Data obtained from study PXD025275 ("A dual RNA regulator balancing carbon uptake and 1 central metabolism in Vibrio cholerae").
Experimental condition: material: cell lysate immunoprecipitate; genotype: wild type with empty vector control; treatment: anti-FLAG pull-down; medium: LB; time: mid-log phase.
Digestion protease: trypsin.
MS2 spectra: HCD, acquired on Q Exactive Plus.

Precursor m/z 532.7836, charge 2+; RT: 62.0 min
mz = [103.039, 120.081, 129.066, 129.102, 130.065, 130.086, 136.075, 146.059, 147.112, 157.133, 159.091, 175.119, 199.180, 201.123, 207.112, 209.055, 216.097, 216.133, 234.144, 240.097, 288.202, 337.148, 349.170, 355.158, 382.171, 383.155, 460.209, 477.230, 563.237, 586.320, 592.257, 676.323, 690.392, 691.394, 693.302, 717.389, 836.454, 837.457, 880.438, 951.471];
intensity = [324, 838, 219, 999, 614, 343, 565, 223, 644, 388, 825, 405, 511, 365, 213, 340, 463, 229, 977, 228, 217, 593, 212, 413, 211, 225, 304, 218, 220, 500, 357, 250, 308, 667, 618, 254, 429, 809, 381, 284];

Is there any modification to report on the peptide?
No, there is none to report.

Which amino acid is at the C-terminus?
Lysine [K].

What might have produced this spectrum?
LAYNDVLEK - 0.99

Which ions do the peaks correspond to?
147.112 y1+; 717.389 y6+; 880.438 y7+; 951.471 y8+; 676.323 b6+; 129.102 y1-H2O+; 130.086 y1-NH3+; 157.133 a2+; 136.075 immonium Y

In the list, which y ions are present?
y1, y6, y7 and y8.

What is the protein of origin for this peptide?
Uridylate kinase (pyrH, Q9KPV4), residues 187 to 195.